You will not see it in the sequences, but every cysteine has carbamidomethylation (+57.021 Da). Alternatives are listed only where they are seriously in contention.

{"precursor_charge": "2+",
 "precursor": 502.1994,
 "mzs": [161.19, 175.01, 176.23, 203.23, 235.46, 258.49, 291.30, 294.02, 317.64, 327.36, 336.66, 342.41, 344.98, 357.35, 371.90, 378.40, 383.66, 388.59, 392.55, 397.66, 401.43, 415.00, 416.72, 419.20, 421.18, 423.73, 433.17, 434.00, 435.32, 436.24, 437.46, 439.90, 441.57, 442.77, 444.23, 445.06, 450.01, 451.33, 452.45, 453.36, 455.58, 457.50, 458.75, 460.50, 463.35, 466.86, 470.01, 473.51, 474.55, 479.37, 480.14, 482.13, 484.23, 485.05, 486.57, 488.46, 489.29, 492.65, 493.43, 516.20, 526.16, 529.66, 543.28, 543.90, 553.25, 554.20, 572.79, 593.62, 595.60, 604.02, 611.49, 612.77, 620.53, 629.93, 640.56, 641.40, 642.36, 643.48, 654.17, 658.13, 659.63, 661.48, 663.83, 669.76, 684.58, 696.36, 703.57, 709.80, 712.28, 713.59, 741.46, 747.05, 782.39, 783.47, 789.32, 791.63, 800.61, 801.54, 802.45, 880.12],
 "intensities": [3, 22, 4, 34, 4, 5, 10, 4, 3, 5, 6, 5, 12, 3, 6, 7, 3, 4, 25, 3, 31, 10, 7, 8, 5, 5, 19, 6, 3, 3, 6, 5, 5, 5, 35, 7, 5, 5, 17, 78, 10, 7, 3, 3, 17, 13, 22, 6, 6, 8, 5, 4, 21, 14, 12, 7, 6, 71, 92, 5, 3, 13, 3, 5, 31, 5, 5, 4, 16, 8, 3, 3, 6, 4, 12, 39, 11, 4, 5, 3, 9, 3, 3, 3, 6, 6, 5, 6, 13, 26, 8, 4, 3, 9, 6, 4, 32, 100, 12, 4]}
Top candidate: unidentified
Measured neutral mass: 1002.384 Da

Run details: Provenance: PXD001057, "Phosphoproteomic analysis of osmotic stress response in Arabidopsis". The biological source of the sample is Arabidopsis thaliana. The sample: strain: Columbia-0; genotype: wild type; time: 10 d growth, 5 min treatment; medium: modified Murashige and Skoog liquid medium with 1% sucrose; extract: soluble fraction, phosphopeptides enriched by TiO2; fraction: SCX fraction 5. The measurements were made on LTQ Orbitrap. Fragment m/z values are accurate only to about 0.5.